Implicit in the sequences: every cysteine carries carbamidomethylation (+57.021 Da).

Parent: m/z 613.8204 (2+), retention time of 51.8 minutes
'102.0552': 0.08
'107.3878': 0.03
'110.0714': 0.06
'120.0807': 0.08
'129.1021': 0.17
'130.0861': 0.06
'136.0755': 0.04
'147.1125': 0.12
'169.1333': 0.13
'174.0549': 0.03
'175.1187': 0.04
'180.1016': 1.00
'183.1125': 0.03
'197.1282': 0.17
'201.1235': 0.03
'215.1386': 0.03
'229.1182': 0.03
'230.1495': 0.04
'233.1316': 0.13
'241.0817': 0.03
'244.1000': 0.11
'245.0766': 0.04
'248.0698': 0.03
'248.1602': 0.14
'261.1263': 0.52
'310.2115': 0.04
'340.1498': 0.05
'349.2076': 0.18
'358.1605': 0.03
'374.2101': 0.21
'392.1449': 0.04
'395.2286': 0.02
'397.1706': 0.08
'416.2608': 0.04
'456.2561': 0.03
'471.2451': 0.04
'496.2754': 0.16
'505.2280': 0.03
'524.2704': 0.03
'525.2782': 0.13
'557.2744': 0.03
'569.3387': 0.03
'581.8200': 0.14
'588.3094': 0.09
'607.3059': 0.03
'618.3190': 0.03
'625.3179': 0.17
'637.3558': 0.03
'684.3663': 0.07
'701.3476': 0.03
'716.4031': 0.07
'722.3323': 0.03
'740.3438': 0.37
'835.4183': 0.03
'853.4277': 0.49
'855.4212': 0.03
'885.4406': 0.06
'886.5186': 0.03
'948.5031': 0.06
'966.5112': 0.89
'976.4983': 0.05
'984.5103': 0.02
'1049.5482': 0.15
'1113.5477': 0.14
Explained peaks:
  147.1125 y1
  248.1602 y2
  349.2076 y3
  496.2754 y4
  625.3179 y5
  740.3438 y6
  853.4277 y7
  966.5112 y8
  1113.5477 y9
  557.2744 y9 2+
  261.1263 b2
  374.2101 b3
  129.1021 y1-H2O
  130.0861 y1-NH3
  230.1495 y2-H2O
  607.3059 y5-H2O
  722.3323 y6-H2O
  835.4183 y7-H2O
  948.5031 y8-H2O
  1049.5482 y9-CH4SO
  525.2782 y9-CH4SO 2+
  197.1282 b2-CH4SO
  310.2115 b3-CH4SO
  233.1316 a2
  581.8200 prec-CH4SO 2+
  201.1235 int. LD-CO
  229.1182 int. LD
  245.0766 int. DE
  340.1498 int. LDE-H2O
  358.1605 int. LDE
  392.1449 int. DEF
  471.2451 int. LLDE
  505.2280 int. LDEF
  102.0552 immonium E
  120.0807 immonium F
Leading candidate: IM(+15.99)LLDEFTTK
Conf.: 99%
Protein match: Syntaxin-binding protein 3 (STXBP3, O00186); Species: Homo sapiens; Order taken from the database: none

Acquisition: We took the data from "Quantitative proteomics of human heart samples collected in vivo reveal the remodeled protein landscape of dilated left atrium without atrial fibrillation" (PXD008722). Sample organism: Homo sapiens. Sample details: material: right atrium biopsy; clinical group: mitral valve regurgitation; fraction: 3. Digested with trypsin. Setup: Q Exactive, HCD.